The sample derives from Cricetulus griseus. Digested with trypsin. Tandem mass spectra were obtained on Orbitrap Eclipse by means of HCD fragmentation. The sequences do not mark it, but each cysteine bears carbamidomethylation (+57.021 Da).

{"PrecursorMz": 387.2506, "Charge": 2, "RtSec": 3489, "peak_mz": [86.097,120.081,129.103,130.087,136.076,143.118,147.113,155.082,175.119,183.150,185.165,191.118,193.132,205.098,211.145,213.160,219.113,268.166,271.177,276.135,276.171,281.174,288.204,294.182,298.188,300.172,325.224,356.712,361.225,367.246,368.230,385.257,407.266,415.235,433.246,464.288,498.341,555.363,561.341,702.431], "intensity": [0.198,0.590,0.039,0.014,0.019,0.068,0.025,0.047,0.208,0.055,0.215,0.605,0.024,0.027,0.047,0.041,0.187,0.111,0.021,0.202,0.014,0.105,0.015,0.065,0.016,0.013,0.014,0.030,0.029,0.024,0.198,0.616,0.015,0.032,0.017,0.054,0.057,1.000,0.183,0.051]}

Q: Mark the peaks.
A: 147.113 y1; 294.182 y2; 407.266 y3; 464.288 y4; 561.341 y5; 281.174 y5^2; 213.160 b2; 129.103 y1-H2O; 130.087 y1-NH3; 276.171 y2-H2O; 185.165 a2; 268.166 int PGL; 415.235 int PGLF; 86.097 imm L/I; 120.081 imm F

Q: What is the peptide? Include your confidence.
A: LVPGLFK
P(correct): 0.99
Not ruled out: none

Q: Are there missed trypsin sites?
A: No missed cleavages.

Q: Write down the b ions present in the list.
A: b2.